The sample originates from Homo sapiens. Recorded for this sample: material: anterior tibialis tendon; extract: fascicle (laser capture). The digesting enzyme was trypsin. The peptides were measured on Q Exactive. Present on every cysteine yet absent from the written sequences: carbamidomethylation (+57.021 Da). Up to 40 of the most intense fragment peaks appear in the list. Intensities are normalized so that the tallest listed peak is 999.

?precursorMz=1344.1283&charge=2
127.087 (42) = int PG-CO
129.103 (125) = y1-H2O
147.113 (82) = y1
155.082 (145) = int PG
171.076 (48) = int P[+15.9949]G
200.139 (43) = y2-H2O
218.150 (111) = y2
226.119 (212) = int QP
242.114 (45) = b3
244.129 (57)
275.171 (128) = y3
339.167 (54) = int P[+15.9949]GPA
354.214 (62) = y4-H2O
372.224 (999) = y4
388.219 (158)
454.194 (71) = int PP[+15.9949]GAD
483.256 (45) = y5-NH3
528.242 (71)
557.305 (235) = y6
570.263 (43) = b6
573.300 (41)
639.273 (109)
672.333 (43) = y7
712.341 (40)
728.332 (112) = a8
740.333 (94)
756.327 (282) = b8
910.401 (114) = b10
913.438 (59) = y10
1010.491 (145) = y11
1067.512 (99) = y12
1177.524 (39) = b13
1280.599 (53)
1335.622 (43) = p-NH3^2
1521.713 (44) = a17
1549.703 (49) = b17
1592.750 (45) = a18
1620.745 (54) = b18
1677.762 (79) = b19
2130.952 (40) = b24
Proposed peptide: GAP[+15.9949]GDRGEPGPP[+15.9949]GPAGFAGPP[+15.9949]GADGQPGAK 0.60 / something unlisted 0.40
Measured neutral mass: 2686.242 Da